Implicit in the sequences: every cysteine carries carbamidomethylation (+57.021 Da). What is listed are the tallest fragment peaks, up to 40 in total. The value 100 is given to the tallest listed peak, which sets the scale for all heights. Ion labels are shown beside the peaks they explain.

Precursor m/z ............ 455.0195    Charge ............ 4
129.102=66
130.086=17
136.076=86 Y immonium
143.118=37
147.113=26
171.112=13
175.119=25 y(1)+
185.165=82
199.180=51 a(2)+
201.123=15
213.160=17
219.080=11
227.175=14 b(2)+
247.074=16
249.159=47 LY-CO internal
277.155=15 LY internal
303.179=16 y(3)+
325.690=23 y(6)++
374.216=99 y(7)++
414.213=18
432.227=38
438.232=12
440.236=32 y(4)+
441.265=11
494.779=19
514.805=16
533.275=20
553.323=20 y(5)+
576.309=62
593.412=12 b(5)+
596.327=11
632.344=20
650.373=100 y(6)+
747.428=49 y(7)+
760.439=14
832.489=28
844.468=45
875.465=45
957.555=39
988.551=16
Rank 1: ILIRPLYSNPPIHGAR (confidence 99%)
PTMs: none; Molecular formula: C84H137N25O20; Intensity explained: 45%; Cleavages seen: 8 of 15; Precursor neutral mass: 1816.049 Da; Order not fixed by the main ion series: I3-P5, L6-N9, G14-A15

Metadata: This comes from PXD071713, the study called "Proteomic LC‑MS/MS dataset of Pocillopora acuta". Sampled organism(s): Pocillopora acuta. The digesting enzyme was trypsin. Note that the data were acquired on Q Exactive HF with HCD fragmentation.